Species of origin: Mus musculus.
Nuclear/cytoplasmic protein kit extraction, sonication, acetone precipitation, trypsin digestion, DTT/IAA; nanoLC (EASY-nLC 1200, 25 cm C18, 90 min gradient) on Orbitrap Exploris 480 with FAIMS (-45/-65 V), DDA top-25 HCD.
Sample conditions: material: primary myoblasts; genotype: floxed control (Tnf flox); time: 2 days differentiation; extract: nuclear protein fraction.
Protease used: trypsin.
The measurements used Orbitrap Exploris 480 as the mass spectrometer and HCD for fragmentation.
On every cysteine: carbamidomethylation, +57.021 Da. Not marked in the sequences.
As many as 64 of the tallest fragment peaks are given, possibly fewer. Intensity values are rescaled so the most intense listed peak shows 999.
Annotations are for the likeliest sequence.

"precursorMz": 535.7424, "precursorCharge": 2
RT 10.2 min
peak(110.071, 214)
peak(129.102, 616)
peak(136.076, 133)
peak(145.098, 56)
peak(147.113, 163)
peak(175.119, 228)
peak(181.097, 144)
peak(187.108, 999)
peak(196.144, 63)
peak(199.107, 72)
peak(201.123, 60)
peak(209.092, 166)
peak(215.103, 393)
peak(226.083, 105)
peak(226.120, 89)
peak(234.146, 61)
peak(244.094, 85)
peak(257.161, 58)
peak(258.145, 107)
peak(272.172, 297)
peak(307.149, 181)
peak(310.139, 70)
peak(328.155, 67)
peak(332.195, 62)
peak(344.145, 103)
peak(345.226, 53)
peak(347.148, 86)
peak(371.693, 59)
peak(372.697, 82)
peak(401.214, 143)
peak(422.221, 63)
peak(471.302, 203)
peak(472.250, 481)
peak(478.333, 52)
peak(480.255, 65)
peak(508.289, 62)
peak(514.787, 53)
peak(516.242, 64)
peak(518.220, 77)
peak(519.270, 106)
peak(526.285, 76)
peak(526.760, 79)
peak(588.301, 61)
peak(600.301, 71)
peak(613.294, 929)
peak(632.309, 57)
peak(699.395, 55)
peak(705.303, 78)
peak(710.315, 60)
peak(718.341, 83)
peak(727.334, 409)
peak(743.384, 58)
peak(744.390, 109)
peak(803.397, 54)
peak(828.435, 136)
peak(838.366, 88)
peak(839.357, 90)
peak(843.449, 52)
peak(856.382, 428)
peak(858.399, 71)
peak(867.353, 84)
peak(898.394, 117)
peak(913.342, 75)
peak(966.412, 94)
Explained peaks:
m/z 175.119: y1
m/z 272.172: y2
m/z 401.214: y3
m/z 516.242: y4
m/z 613.294: y5
m/z 307.149: y5++
m/z 727.334: y6
m/z 856.382: y7
m/z 215.103: b2
m/z 344.145: b3
m/z 710.315: y6-NH3
m/z 838.366: y7-H2O
m/z 839.357: y7-NH3
m/z 187.108: a2
m/z 226.083: internal EN-H2O
m/z 244.094: internal EN
Candidate peptides:
#1 DVENPDEPR, probability 99%
Modified residues: none; Chemical formula: C43H67N13O19; Theoretical neutral mass: 1069.4676 Da; Explained intensity: 48%; Backbone bonds with an ion: 7 of 8; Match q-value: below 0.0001; Protein: Rab3 GTPase-activating protein non-catalytic subunit (Rab3gap2, Q8BMG7); Location: 962-970; Residues the ladder does not order: D1-V2